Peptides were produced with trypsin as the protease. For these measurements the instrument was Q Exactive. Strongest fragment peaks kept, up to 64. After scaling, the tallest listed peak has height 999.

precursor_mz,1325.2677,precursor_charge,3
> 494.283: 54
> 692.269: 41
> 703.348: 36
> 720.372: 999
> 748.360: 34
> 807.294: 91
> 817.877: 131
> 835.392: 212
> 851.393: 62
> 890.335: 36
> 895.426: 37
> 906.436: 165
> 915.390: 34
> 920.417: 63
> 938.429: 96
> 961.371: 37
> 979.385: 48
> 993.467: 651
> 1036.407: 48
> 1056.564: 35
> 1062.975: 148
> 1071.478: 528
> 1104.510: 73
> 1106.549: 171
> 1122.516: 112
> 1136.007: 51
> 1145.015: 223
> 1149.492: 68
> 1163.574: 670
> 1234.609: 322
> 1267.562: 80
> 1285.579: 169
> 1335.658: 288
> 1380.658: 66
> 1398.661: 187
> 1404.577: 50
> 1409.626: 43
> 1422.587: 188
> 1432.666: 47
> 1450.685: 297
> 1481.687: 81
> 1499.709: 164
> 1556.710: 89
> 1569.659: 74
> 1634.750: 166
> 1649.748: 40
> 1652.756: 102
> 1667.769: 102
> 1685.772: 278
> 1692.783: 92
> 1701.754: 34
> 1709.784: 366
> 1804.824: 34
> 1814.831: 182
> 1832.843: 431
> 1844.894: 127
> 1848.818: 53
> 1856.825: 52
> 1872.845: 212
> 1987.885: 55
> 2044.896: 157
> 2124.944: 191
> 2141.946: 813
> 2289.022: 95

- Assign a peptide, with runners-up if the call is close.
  {"YLGPFSGESPSYLTGEFPGDYGW[Oxidation]DTAGLSADPETFAR": "fairly confident"}

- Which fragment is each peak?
  692.269 is internal PGDYGW[Oxidation]; 703.348 is y6-NH3; 720.372 is y6; 817.877 is y15-H2O++; 835.392 is y7; 851.393 is b8; 906.436 is y8; 920.417 is b9-H2O; 938.429 is b9; 993.467 is y9; 1071.478 is y20++; 1104.510 is b11-H2O; 1106.549 is y10; 1122.516 is b11; 1136.007 is y21-H2O++; 1145.015 is y21++; 1163.574 is y11; 1234.609 is y12; 1267.562 is b12-H2O; 1285.579 is b12; 1335.658 is y13; 1380.658 is b13-H2O; 1398.661 is b13; 1432.666 is y14-H2O; 1450.685 is y14; 1481.687 is b14-H2O; 1499.709 is b14; 1634.750 is y15-H2O; 1652.756 is y15; 1667.769 is b16-H2O; 1685.772 is b16; 1709.784 is y16; 1814.831 is b17-H2O; 1832.843 is b17; 1872.845 is y17; 1987.885 is y18; 2044.896 is y19; 2141.946 is y20; 2289.022 is y21